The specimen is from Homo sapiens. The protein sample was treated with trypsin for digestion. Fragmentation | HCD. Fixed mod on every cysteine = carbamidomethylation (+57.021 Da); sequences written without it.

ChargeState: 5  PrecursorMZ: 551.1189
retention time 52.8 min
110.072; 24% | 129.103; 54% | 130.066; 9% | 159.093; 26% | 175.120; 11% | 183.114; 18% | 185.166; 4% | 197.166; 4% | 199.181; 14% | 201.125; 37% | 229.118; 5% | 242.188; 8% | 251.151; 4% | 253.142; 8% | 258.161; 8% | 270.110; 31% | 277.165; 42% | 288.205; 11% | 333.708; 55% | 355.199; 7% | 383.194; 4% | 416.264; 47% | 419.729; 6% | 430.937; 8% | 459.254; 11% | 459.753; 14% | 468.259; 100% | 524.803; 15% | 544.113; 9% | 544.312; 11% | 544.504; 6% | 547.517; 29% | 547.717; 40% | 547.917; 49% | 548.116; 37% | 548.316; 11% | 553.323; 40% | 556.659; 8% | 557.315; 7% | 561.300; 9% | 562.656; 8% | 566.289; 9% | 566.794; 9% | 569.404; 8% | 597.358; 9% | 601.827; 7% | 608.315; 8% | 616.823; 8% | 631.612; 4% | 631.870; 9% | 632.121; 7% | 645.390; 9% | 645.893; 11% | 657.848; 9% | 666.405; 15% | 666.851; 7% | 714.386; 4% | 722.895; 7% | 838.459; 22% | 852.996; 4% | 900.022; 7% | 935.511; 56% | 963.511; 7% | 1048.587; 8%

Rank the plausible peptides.
EVNHKGQGLWVTLKLLPGDIHQIR 99%

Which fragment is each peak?
468.26: y8^2+
935.51: y8
333.71: y5^2+
547.92: p-18^5+ 2nd isotope
416.26: y3
277.17: y4^2+
547.72: p-18^5+ isotope
553.32: y4
201.13: a2
548.12: p-18^5+ 3rd isotope
270.11: internal PGD
547.52: p-18^5+
159.09: imm(W)
110.07: imm(H)
838.46: y7
666.41: y5
524.80: y9^2+
175.12: y1
645.89: y11^2+ isotope
288.21: y2
459.25: y8-18^2+
566.79: b10-18^2+ isotope
645.39: y11^2+
566.29: b10-18^2+
242.19: internal LK
608.32: b5
1048.59: y9
900.02: b16-18^2+
722.90: b13-18^2+
963.51: b9
419.73: y7^2+
229.12: b2
251.15: internal IH
383.19: internal LPGD

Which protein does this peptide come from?
Dedicator of cytokinesis protein 1 (DOCK1, Q14185), residues 373 to 396.